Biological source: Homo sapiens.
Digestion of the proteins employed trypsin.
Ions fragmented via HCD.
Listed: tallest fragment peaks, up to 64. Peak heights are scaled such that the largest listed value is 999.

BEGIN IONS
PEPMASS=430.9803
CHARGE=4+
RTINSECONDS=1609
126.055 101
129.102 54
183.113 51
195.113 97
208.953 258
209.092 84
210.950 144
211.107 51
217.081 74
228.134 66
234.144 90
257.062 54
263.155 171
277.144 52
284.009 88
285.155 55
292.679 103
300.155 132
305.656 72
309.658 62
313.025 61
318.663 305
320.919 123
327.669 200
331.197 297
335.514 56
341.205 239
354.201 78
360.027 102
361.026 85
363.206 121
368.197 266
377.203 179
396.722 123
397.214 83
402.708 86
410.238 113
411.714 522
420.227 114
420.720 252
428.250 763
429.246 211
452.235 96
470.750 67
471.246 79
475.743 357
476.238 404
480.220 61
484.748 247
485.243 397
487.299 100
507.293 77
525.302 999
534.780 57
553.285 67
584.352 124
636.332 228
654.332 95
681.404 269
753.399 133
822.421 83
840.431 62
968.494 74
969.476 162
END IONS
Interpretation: RGTHTTVSQ[Deamidated]VQPPPSK
Confidence: 99%
Other possibilities: none
Modified residues: deamidation on Q9
Precursor mass error: +1.0 ppm
Explained intensity: 65%
Bond coverage: 11 of 15
Protein's organism: Homo sapiens
Observed mass: 1719.892 Da
Stretches of unproven order: R1-H4, S15-K16
Fragment ions: y5 at 525.302, y4 at 428.250, b8-H2O++ at 411.714, b9-H2O++ at 476.238, b9++ at 485.243, y9-H2O++ at 475.743, b6-H2O++ at 318.663, y3 at 331.197, b7-H2O++ at 368.197, b8++ at 420.720, y9++ at 484.748, b6++ at 327.669, b7++ at 377.203, y5++ at 263.155, b9 at 969.476, b7 at 753.399, y4-H2O at 410.238, int. PP at 195.113, b4 at 452.235, b6 at 654.332, y2 at 234.144, b8-H2O at 822.421, y5-H2O at 507.293, int. SQ[Deamidated] at 217.081, y9 at 968.494, b5 at 553.285, int. VQ at 228.134, b8 at 840.431, b10++ at 534.780, y1-H2O at 129.102, b5++ at 277.144